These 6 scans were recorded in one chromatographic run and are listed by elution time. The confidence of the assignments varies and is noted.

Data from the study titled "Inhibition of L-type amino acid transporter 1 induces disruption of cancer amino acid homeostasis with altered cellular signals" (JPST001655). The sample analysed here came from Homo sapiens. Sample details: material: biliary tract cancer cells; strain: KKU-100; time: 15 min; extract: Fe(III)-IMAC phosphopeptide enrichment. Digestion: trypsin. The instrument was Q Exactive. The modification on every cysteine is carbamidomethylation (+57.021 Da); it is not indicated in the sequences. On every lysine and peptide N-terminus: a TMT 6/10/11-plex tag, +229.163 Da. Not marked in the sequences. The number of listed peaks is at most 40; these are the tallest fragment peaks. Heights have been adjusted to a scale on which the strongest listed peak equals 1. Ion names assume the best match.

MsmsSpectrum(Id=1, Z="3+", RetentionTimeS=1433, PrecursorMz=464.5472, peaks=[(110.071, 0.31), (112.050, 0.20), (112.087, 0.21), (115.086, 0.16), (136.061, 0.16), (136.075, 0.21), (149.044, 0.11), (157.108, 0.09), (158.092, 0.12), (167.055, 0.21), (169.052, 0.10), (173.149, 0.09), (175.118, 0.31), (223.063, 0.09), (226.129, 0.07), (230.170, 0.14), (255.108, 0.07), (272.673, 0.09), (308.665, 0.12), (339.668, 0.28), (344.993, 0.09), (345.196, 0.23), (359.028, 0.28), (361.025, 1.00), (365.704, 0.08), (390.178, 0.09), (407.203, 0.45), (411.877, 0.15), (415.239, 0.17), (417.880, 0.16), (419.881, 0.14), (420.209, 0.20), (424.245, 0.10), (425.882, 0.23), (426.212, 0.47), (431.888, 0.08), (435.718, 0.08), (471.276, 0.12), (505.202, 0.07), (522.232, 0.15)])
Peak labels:
175.118  y1
345.196  b1
308.665  b3 2+
157.108  y1-H2O
158.092  y1-NH3
407.203  y3-H3PO4
522.232  y4-H3PO4
339.668  y5-H3PO4 2+
435.718  b5-NH3 2+
431.888  p-H3PO4 3+
112.087  immonium R-NH3
136.075  immonium Y
230.170  whole tag
Likeliest peptide: DRDRDYS[Phospho]R
How sure: long shot, 30%
Other possibilities: another sequence or form [likely, 70%]

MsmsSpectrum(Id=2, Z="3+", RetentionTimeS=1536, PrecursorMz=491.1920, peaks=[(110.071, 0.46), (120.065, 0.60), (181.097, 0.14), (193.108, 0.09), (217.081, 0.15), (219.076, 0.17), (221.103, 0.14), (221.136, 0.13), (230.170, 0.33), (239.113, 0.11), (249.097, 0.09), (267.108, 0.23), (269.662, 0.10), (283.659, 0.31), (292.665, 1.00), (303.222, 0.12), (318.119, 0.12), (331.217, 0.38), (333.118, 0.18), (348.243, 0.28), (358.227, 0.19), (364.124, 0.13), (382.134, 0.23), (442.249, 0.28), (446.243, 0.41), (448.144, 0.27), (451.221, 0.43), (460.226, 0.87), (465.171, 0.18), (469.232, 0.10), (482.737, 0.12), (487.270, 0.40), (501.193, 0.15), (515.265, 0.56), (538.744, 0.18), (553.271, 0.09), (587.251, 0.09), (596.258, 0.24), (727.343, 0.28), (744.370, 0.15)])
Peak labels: no ion series assigned
Likeliest peptide: not identified

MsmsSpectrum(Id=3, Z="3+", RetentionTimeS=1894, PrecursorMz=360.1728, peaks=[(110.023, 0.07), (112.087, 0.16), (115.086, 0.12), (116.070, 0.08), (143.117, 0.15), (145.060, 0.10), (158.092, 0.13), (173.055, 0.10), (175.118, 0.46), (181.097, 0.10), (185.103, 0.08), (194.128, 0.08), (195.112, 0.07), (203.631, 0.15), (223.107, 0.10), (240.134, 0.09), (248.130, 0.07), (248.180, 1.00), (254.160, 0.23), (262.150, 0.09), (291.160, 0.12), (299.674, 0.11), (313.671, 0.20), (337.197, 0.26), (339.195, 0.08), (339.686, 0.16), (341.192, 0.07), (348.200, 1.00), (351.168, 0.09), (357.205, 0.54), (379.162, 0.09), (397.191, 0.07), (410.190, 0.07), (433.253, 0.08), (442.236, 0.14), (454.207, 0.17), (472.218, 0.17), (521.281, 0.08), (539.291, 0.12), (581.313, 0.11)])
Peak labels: no ion series assigned
Likeliest peptide: unknown

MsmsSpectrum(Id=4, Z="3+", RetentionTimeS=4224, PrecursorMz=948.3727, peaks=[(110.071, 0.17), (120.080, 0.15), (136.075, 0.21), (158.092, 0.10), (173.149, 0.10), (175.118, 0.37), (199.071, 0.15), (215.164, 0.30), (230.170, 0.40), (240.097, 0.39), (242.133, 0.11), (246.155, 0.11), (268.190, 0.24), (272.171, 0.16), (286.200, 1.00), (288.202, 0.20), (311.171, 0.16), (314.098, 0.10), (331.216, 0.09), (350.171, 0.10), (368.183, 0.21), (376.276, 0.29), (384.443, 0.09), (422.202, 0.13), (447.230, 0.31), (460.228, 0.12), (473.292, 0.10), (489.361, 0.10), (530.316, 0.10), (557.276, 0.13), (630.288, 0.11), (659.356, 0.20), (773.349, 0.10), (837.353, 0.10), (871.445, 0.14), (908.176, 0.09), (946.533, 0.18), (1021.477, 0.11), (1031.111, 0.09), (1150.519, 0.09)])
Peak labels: no ion series assigned
Likeliest peptide: not identified

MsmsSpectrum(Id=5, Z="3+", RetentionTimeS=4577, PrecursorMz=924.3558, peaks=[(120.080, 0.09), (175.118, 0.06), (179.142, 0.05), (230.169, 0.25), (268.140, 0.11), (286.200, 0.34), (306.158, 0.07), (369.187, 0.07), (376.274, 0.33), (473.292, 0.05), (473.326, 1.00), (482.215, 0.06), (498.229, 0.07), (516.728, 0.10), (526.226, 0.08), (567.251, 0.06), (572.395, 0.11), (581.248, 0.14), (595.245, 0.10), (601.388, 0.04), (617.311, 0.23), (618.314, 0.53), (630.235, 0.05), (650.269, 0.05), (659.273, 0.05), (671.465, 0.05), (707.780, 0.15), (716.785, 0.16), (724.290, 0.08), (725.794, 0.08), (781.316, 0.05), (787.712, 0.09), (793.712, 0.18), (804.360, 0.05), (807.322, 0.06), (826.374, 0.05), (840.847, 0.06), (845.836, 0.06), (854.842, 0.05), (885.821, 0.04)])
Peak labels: no ion series assigned
Likeliest peptide: not identified

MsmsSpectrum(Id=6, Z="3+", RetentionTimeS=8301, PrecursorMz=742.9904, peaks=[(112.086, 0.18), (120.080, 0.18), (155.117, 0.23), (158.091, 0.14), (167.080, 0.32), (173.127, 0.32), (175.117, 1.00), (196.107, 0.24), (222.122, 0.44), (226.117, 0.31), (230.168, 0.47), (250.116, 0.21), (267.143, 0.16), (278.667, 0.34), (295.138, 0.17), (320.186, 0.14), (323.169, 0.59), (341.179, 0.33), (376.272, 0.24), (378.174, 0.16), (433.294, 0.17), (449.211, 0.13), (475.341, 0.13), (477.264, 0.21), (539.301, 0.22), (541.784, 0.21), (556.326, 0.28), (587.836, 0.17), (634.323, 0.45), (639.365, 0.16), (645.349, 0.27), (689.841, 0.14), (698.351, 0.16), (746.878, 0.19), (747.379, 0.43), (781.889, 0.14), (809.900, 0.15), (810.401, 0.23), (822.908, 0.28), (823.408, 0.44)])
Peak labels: no ion series assigned
Likeliest peptide: none found